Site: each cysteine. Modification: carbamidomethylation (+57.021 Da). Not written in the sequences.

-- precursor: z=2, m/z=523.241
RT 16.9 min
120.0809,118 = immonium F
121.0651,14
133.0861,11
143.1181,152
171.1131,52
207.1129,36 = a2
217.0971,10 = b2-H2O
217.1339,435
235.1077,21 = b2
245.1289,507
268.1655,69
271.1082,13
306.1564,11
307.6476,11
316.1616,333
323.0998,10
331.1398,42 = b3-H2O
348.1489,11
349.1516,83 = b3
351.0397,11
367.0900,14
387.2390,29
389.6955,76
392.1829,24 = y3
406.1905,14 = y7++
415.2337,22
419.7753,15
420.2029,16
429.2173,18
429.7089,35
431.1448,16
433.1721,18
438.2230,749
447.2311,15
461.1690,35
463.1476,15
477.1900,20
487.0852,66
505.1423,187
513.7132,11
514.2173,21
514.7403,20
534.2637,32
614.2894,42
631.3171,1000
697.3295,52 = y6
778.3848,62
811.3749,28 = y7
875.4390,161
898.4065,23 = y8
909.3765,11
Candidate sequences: {"FSNPAHPEF": 0.90}
Cleavages seen: 4 of 8
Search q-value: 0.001
Species: Homo sapiens
Precursor neutral mass: 1044.467 Da

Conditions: This one is from Homo sapiens. Sample details: strain: A375; material: melanoma cells; genotype: wild type; extract: MHC class I immunopeptides (mild acid elution); method: Orbitrap Astral, data dependent acquisition. Note that the peptides were measured with no protease digestion. Fragmentation type: HCD.